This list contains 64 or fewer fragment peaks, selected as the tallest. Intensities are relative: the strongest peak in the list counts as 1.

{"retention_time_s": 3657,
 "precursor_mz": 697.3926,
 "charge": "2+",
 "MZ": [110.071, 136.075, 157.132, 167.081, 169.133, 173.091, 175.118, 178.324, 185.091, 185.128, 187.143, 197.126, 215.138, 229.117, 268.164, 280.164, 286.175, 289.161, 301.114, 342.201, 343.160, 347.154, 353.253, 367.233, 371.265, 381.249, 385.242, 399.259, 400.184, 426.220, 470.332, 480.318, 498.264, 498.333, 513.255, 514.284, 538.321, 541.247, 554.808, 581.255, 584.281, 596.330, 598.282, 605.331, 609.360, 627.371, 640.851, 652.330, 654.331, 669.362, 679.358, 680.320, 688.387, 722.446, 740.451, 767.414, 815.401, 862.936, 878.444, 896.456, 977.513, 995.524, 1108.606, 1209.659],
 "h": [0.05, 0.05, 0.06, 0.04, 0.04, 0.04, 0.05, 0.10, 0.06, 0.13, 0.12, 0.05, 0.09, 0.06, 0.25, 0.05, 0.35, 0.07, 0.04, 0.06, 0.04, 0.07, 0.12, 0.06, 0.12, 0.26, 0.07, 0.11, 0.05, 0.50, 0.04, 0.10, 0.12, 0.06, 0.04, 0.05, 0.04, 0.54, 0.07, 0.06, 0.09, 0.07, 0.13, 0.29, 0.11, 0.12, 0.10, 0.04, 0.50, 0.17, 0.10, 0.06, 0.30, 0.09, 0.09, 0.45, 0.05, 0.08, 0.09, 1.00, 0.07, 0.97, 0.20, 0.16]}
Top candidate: LATIVEIIDHNR [99%]
Calculated mass: 1392.7725 Da
Mass error: -1.3 ppm
Intensity explained: 82%
Cleavages seen: 11 of 11
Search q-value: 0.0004
Neutral mass: 1392.771 Da
Ions assigned: 110.071 = Imm-H, 157.132 = a2, 173.091 = internal-AT, 175.118 = y1, 185.128 = b2, 187.143 = internal-TI-CO, 197.126 = internal-TI-H2O, 215.138 = internal-TI, 229.117 = internal-VE, 268.164 = b3-H2O, 286.175 = b3, 289.161 = y2, 342.201 = internal-IVE, 371.265 = a4, 381.249 = b4-H2O, 385.242 = internal-ATIV, 399.259 = b4, 426.220 = y3, 480.318 = b5-H2O, 498.264 = y8++, 541.247 = y4, 554.808 = y9++, 596.330 = y10-H2O++, 605.331 = y10++, 609.360 = b6-H2O, 627.371 = b6, 640.851 = y11++, 654.331 = y5, 688.387 = precursor-H2O++, 722.446 = b7-H2O, 740.451 = b7, 767.414 = y6, 878.444 = y7-H2O, 896.456 = y7, 977.513 = y8-H2O, 995.524 = y8, 1108.606 = y9, 1209.659 = y10

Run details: The study's record names Yarrowia lipolytica and Rhodotorula toruloides. Sample details: strain: IFO0880; material: cells; method: label-free data-dependent acquisition, Orbitrap Fusion Lumos. The enzyme used for digestion was trypsin. Fragmented using HCD.